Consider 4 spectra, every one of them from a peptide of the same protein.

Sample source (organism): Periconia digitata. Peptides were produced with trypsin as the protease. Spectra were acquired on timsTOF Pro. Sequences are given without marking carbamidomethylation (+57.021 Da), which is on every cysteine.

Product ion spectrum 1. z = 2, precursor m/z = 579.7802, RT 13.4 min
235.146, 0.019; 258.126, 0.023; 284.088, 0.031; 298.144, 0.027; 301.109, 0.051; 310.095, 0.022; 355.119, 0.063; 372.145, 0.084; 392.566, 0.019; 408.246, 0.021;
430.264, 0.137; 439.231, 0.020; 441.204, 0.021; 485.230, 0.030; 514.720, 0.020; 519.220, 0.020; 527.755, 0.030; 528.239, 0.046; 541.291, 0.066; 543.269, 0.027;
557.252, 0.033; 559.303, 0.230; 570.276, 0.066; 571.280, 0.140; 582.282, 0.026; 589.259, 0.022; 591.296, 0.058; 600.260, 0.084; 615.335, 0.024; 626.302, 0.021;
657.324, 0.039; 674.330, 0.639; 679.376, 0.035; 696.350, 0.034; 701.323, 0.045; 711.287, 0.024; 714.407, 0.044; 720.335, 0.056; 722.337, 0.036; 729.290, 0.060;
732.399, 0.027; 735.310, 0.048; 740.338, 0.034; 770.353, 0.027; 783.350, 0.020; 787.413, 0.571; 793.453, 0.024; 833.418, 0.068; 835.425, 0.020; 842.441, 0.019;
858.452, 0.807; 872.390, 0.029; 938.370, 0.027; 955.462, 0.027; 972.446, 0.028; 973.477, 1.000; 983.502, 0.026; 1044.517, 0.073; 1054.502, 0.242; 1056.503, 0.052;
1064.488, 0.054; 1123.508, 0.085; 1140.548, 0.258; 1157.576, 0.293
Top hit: NADALDEPVSK (secure)
Peaks accounted for: 284.09 b3-NH3 | 301.11 b3 | 355.12 b4-NH3 | 372.15 b4 | 430.26 y4 | 485.23 b5 | 541.29 y5-H2O | 559.30 y5 | 600.26 b6 | 674.33 y6 | 711.29 b7-H2O | 729.29 b7 | 787.41 y7 | 858.45 y8 | 955.46 y9-H2O | 973.48 y9 | 1044.52 y10

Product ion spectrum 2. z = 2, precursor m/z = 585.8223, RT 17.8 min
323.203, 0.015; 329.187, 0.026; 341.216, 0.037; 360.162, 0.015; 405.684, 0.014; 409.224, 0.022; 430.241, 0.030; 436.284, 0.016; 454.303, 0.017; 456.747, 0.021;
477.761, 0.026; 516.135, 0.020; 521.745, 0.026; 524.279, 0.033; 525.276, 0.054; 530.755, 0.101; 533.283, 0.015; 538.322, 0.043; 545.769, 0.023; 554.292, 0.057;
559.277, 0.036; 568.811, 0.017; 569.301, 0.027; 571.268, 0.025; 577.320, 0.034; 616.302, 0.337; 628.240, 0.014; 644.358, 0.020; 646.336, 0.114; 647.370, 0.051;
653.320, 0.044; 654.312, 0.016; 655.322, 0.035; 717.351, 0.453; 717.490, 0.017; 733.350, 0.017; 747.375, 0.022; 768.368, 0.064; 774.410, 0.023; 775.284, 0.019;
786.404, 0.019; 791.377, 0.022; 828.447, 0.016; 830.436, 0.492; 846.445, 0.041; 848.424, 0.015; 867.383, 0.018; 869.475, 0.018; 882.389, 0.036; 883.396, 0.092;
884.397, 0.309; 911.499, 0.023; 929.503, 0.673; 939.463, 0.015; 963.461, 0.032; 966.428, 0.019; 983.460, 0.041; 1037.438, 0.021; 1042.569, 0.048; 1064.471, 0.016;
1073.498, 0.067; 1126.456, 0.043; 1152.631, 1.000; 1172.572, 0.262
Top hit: QIVLTGETGPR (secure)
Peaks accounted for: 323.20 b3-H2O | 329.19 y3 | 341.22 b3 | 430.24 y4 | 436.28 b4-H2O | 454.30 b4 | 456.75 y9-NH3^2 | 538.32 b5-NH3 | 559.28 y5 | 577.32 prec-NH3^2 | 616.30 y6 | 717.35 y7 | 830.44 y8 | 911.50 y9-H2O | 929.50 y9 | 1042.57 y10

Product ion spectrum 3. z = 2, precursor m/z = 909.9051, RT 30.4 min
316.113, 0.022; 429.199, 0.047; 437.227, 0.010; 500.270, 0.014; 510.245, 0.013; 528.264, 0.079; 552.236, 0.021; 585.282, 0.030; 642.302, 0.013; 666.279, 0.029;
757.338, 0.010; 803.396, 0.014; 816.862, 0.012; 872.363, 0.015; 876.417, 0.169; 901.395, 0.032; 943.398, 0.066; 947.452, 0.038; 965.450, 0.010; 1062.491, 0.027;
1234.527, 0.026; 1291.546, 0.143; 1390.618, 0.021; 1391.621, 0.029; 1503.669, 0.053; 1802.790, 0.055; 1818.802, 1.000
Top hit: GEELVGGDDAPLNDDFR (secure)
Peaks accounted for: 316.11 b3 | 429.20 b4 | 500.27 a5 | 528.26 b5 | 552.24 y4 | 585.28 b6 | 642.30 b7 | 666.28 y5 | 757.34 b8 | 872.36 b9 | 876.42 y7 | 901.40 prec-NH3^2 | 943.40 b10 | 947.45 y8 | 1062.49 y9 | 1234.53 y11 | 1291.55 y12 | 1390.62 y13 | 1391.62 y13 M+1 | 1818.80 prec

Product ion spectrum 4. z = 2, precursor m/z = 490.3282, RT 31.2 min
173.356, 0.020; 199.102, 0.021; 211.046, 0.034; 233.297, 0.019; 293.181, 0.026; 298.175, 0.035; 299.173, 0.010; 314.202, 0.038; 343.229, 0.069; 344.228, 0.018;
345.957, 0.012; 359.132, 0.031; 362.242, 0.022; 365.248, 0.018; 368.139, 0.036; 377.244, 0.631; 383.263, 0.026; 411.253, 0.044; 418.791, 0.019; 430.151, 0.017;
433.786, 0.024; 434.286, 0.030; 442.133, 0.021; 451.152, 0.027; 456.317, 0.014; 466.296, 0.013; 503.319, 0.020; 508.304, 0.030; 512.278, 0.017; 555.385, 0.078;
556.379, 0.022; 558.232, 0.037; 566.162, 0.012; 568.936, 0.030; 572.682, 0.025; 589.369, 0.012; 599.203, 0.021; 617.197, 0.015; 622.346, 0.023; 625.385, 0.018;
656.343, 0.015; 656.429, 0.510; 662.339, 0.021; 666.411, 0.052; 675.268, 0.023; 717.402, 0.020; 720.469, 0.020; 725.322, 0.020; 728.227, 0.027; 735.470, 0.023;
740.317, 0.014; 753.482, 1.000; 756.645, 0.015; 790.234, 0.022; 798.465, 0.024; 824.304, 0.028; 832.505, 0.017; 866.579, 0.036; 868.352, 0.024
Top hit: LLPTVLPVK (secure)
Peaks accounted for: 298.18 internal PTV | 343.23 y3 | 377.24 y7^2 | 433.79 y8^2 | 456.32 y4 | 555.39 y5 | 656.43 y6 | 735.47 y7-H2O | 753.48 y7 | 866.58 y8

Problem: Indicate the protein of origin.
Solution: Transcription factor BYE1 (PDIGIT_LOCUS4873, A0A9W4U9B2).

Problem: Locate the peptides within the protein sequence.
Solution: NADALDEPVSK (65-75), QIVLTGETGPR (455-465), GEELVGGDDAPLNDDFR (472-488), LLPTVLPVK (645-653).

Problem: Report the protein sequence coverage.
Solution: The covered part amounts to 48 of 932 residues (5%).